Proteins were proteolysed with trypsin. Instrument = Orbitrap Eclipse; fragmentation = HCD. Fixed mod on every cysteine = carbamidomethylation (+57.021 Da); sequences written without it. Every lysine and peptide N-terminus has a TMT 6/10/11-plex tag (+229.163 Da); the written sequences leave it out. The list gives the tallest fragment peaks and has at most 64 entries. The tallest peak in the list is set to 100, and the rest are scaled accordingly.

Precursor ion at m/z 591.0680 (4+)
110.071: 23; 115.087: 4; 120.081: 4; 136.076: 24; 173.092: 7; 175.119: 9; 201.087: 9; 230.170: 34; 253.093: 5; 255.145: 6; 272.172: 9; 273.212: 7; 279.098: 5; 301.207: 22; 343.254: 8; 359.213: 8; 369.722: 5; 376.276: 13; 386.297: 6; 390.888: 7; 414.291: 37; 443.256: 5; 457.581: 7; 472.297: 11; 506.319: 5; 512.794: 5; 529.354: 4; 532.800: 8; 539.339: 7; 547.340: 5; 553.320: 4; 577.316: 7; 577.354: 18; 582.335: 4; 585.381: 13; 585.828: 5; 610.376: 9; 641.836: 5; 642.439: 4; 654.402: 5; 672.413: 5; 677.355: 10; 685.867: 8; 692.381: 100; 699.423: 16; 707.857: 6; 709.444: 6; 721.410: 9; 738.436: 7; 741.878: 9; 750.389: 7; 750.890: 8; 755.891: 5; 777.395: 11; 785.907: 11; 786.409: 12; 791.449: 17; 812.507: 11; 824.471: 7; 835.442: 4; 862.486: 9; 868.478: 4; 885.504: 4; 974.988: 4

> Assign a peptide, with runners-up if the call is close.
ALYDVAEAEERFPAAARPR
Confidence: 99%

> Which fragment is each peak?
120.081 (imm F); 136.076 (imm Y); 173.092 (internal-AE-CO); 175.119 (y1); 201.087 (internal-AE); 230.170 (intact tag); 255.145 (y2-NH3); 272.172 (y2); 273.212 (a1); 279.098 (internal-YD); 301.207 (b1); 369.722 (y7++); 386.297 (a2); 390.888 (y10+++); 414.291 (b2); 443.256 (y8++); 457.581 (y12+++); 512.794 (y9-NH3++); 553.320 (y5-NH3); 577.316 (y10-NH3++); 577.354 (b3); 585.828 (y10++); 641.836 (y11-NH3++); 677.355 (y12-NH3++); 685.867 (y12++); 692.381 (b4); 721.410 (y7-NH3); 738.436 (y7); 741.878 (y13-NH3++); 750.389 (y13++); 750.890 (y13++ M+1); 777.395 (y14-NH3++); 785.907 (y14++); 786.409 (y14++ M+1); 791.449 (b5); 835.442 (y15++); 862.486 (b6); 868.478 (y8-NH3); 885.504 (y8)

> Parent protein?
Metabotropic glutamate receptor 5 (Grm5, Q3UVX5), residues 995 to 1013.